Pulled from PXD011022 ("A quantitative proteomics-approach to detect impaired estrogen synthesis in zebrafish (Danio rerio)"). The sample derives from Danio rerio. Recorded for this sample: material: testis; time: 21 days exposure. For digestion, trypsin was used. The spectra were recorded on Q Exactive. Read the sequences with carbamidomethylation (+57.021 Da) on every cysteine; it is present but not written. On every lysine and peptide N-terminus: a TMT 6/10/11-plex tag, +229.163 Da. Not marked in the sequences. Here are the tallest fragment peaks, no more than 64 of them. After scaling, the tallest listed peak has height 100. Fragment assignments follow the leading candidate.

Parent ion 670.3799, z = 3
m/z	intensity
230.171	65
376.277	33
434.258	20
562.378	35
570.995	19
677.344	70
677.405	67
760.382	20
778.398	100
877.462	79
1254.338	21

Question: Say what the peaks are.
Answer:
mz,ion
778.398,b5
877.462,b6
677.344,b4
677.405,y4
230.171,whole tag
562.378,y3
376.277,y1
434.258,b2
760.382,b5-H2O

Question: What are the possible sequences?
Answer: GFQDTVLQTIDSVK
Certainty: confident, 99%

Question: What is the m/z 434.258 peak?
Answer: The ion at m/z 434.258 is b2, corresponding to the first 2 residues (GF), charge 1+.

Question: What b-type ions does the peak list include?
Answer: b2, b4, b5 and b6.